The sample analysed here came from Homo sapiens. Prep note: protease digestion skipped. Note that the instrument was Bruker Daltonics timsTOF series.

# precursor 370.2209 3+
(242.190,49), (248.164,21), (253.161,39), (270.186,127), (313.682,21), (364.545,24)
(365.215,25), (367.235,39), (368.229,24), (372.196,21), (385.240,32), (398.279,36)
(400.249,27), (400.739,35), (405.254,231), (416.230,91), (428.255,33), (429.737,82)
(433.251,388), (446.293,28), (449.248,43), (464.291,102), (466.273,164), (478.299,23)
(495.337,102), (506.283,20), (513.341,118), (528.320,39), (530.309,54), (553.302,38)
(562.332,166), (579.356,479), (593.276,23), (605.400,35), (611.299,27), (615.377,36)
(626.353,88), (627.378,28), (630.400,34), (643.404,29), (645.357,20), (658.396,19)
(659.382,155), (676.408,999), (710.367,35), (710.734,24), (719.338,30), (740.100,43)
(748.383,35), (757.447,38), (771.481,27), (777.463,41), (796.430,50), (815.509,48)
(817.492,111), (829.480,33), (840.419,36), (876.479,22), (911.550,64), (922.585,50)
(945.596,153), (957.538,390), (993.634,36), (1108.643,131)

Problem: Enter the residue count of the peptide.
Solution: 8 amino acid residues.

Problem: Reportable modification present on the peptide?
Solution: None to report.

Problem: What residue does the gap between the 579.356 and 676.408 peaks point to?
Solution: The gap comes to 97.052. The residue that fits is proline (P), residue mass 97.053.

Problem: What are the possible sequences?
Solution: RLYPLRKY
Estimated confidence: 99%

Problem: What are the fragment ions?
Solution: a2 (242.190); b2-17 (253.161); b2 (270.186); b5-17(2+) (313.682); precursor-17(3+) (364.545); internal-LRK (398.279); b6(2+) (400.249); a3 (405.254); b3-17 (416.230); b3 (433.251); y3-17 (449.248); b7(2+) (464.291); y3 (466.273); internal-PLRK (495.337); b4 (530.309); y4-17 (562.332); y4 (579.356); b5-17 (626.353); b5 (643.404); y5-17 (659.382); y5 (676.408); precursor (1108.643)

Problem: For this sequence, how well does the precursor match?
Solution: The calculated m/z is 370.2257, so the error is -13.0 ppm.

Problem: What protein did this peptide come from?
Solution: Large ribosomal subunit protein uL29 (RPL35, P42766), residues 112 to 119.

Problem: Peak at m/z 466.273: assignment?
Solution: The ion y3 gives the peak at m/z 466.273; it corresponds to the last 3 residues (RKY), charge 1+.

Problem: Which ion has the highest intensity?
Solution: The annotation at m/z 676.408 is y5, which stands for the last 5 residues (PLRKY), charge 1+.